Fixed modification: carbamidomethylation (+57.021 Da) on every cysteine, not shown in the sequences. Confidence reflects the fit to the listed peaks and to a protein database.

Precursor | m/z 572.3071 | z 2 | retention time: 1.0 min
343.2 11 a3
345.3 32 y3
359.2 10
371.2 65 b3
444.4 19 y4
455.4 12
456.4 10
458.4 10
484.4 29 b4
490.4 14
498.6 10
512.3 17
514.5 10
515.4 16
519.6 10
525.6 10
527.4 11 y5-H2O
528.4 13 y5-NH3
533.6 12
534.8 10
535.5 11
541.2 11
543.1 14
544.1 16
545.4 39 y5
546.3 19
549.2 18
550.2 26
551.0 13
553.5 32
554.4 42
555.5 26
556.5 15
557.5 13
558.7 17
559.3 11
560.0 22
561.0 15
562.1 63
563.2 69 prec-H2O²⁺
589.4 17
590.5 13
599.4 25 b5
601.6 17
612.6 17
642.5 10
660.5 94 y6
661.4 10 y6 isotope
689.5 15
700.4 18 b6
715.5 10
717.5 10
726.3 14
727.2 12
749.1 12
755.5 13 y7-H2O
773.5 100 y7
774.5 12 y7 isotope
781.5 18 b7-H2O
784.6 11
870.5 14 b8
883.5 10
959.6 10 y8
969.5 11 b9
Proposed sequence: (+26)-TGWLDTVAVR (confidence 90%)
Mods: an acetaldehyde adduct on the N-terminus; Theoretical neutral mass: 1142.6084 Da; Precursor mass error: -7.7 ppm; Explained intensity: 47%; Backbone bonds with an ion: 8 of 9; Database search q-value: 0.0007

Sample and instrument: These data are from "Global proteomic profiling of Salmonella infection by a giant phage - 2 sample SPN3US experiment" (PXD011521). Peptides were produced with trypsin as the protease. Instrument of acquisition: LTQ Orbitrap Velos. Fragments were measured at unit resolution, so match them within 0.5 m/z.